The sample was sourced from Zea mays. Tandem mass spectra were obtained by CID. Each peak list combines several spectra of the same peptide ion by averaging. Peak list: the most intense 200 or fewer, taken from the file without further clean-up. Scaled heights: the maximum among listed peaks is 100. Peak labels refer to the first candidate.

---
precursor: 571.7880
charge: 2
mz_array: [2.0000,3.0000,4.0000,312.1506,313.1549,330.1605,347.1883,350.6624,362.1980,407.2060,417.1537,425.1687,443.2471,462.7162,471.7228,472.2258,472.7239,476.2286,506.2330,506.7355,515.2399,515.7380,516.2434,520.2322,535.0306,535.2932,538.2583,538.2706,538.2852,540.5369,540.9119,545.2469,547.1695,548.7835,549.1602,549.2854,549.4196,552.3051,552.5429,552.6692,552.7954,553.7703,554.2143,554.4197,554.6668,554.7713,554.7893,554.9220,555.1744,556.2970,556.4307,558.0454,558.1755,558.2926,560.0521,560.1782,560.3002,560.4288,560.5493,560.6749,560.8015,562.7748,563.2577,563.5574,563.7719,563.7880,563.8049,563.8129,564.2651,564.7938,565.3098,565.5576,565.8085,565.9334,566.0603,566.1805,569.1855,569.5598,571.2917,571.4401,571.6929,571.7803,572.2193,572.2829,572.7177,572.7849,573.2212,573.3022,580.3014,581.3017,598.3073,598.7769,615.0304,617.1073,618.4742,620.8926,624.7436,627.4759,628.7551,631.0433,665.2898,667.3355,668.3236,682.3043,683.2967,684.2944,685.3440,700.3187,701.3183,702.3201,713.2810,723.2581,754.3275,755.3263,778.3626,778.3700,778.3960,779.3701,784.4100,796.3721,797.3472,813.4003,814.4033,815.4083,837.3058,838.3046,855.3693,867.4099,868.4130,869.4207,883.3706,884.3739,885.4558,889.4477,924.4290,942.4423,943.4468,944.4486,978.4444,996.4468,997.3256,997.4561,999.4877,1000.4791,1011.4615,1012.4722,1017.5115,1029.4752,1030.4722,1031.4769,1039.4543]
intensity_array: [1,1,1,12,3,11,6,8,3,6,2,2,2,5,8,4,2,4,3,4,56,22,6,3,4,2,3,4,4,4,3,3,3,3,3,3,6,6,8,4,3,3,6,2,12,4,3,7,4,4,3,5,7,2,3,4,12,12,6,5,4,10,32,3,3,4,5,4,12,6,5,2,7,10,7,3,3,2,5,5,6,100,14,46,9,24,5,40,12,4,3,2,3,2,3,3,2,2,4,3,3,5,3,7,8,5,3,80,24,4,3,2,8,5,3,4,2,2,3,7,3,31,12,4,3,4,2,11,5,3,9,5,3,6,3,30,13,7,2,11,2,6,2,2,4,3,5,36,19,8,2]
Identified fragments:
571.7803  precursor++
700.3187  y6
515.2399  y9++
572.2829  precursor++ M+1
1029.4752  y9
563.2577  y5
813.4003  y7
942.4423  y8
701.3183  y6 M+1
572.7849  precursor++ M+2
515.7380  y9++ M+1
1030.4722  y9 M+1
943.4468  y8 M+1
814.4033  y7 M+1
312.1506  b3-H2O
580.3014  b5
867.4099  b8
996.4468  b9
330.1605  b3
562.7748  precursor-H2O++
1031.4769  y9 M+2
350.6624  y6++
471.7228  y8++
683.2967  y6-NH3
682.3043  y6-H2O
796.3721  b7
944.4486  y8 M+2
552.3051  a5
407.2060  y7++
347.1883  y3
516.2434  y9++ M+2
997.4561  b9 M+1
667.3355  b6
868.4130  b8 M+1
462.7162  y8-H2O++
684.2944  y6-NH3 M+1
472.2258  y8++ M+1
476.2286  y4
815.4083  y7 M+2
778.3700  b7-H2O
702.3201  y6 M+2
581.3017  b5 M+1
1011.4615  y9-H2O
506.2330  y9-H2O++
545.2469  y5-H2O
924.4290  y8-H2O
313.1549  b3-H2O M+1
1012.4722  y9-H2O M+1
869.4207  b8 M+2
472.7239  y8++ M+2
443.2471  b4
978.4444  b9-H2O
425.1687  internal HSEA
417.1537  internal SEAE
779.3701  b7-H2O M+1
Top candidate: ISEIHSEAEK
Certainty: 99%
Competing matches: none
PTMs: none
Molecular formula: C48H79N13O19
Calculated monoisotopic mass: 1141.5615 Da
Bond coverage: 9 of 9
Stretches of unproven order: none